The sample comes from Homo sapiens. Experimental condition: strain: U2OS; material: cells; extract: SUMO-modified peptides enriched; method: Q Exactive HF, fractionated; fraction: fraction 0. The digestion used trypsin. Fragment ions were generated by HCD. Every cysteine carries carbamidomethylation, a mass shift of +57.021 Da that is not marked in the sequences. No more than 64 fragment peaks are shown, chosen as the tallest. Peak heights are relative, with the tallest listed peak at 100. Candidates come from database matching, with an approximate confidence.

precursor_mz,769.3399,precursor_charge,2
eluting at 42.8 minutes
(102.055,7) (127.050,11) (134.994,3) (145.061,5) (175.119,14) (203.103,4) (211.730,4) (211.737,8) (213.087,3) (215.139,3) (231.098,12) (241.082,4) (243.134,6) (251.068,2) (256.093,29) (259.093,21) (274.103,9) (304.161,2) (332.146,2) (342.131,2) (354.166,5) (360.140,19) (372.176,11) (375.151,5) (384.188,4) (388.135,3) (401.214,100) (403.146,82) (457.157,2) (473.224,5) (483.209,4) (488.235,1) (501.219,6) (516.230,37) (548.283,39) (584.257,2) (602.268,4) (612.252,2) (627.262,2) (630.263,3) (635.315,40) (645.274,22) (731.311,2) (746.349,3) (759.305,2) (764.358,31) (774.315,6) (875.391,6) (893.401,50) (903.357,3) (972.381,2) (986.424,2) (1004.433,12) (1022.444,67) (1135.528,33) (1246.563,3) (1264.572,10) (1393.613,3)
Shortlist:
1. (+43.01)-TEELEEESFPER (confidence 99%)
Modifications: carbamylation on the N-terminus
Formula: C64H96N16O28
Monoisotopic mass: 1536.6580 Da
Mass error: +4.7 ppm
Intensity explained: 89%
Species: Homo sapiens
Ions assigned: 175.119: y1; 304.161: y2; 401.214: y3; 548.283: y4; 635.315: y5; 764.358: y6; 893.401: y7; 1022.444: y8; 1135.528: y9; 1264.572: y10; 1393.613: y11; 145.061: b1; 274.103: b2; 403.146: b3; 516.230: b4; 645.274: b5; 774.315: b6; 903.357: b7; 384.188: y3-NH3; 746.349: y6-H2O; 875.391: y7-H2O; 1004.433: y8-H2O; 1246.563: y10-H2O; 256.093: b2-H2O; 627.262: b5-H2O; 972.381: b8-H2O; 375.151: a3; 488.235: a4; 215.139: int. EL-CO; 231.098: int. EE-CO; 241.082: int. EE-H2O; 243.134: int. EL; 259.093: int. EE; 354.166: int. EEL-H2O; 372.176: int. EEL; 388.135: int. EEE; 501.219: int. EELE; 102.055: E immonium